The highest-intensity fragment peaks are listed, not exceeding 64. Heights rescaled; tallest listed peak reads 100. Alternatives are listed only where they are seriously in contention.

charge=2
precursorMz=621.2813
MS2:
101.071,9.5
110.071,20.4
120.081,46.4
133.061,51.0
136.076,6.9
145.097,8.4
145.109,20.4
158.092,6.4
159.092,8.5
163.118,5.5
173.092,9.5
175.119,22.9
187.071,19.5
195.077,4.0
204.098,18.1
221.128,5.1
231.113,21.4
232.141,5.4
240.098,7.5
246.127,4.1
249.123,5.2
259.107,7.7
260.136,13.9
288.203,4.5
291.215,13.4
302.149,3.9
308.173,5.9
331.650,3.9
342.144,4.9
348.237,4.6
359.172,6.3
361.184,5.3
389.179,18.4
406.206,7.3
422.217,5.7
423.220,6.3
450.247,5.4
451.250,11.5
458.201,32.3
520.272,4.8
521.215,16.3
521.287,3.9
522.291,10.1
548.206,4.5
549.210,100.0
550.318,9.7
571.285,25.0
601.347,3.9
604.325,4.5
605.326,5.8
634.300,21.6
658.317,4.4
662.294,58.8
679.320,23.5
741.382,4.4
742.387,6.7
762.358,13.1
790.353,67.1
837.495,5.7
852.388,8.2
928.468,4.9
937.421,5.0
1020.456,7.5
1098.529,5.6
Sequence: (itraq4)-DEC(cam)LQFTAN
How sure: very strong
Modifications: an iTRAQ 4-plex tag on the N-terminus and carbamidomethylation on C3
Formula: C49[13C]3H80N13[15N]O19S
Monoisotopic mass: 1240.5516 Da
Share of listed intensity explained: 61%
Termini: one end was not made by the enzyme
Peak identities:
* 101.071 = immonium Q
* 120.081 = immonium F
* 133.061 = y1
* 145.097 = int TA-CO
* 145.109 = cleaved tag
* 173.092 = int TA
* 187.071 = y2-NH3
* 204.098 = y2
* 221.128 = int FT-CO
* 231.113 = int FT-H2O
* 232.141 = a1
* 249.123 = int FT
* 260.136 = b1
* 361.184 = a2
* 389.179 = b2
* 521.215 = a3
* 549.210 = b3
* 634.300 = a4
* 662.294 = b4
* 762.358 = a5
* 790.353 = b5
* 937.421 = b6
* 1020.456 = b7-H2O

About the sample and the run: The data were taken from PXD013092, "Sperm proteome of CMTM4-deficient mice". This sample is of Mus musculus origin. enzyme=trypsin. Which instrument? Q Exactive.